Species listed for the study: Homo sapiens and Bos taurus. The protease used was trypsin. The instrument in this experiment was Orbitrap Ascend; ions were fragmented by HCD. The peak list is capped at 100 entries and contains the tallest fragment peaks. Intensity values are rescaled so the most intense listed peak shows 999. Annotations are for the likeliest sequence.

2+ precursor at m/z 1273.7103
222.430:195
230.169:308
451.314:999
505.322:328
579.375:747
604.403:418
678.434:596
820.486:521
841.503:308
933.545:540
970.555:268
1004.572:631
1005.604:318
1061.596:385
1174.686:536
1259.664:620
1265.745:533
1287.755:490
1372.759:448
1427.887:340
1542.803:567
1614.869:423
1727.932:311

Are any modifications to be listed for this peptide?
Yes. Present: a TMTpro tag on the N-terminus and a TMTpro tag on K18.

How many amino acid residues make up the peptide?
It contains 18 residues.

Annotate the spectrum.
y1 = 451.314, y2 = 579.375, b7 = 1004.572, y8 = 1259.664, y3 = 678.434, b6 = 933.545, b9 = 1174.686, b5 = 820.486, b10 = 1287.755, y9 = 1372.759, b3 = 604.403, b8 = 1061.596, b2 = 505.322, y4 = 841.503, y5 = 970.555

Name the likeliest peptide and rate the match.
* [TMTpro]-SIVSELAGLLSAMEYVQK[TMTpro] (prob. 99%)